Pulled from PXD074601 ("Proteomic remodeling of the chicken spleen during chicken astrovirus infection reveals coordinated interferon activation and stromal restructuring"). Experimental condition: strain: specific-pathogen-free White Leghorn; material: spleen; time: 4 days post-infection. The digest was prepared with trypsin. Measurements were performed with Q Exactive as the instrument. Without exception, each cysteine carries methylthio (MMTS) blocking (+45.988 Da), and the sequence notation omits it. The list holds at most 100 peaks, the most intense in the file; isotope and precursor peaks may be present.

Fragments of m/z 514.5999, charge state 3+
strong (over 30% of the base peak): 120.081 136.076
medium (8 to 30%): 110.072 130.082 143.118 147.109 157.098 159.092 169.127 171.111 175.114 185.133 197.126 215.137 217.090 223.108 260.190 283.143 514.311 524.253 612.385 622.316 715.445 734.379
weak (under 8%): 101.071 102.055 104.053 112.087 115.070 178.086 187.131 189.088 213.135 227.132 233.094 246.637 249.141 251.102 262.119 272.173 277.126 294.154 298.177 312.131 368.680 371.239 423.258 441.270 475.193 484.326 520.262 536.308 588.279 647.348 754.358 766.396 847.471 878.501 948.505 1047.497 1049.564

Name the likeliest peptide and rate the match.
YSELTTLSSHYIK (confidence 99%)

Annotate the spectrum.
E immonium (102.055), H immonium (110.072), Y immonium (136.076), a(2) (223.108), b(2)-H2O (233.094), b(2) (251.102), int(SSH) (312.131), y(3) (423.258), int(SSHY) (475.193), y(5) (647.348), y(6) (734.379), y(7) (847.471), y(8) (948.505), y(9) (1049.564)

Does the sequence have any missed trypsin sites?
Zero.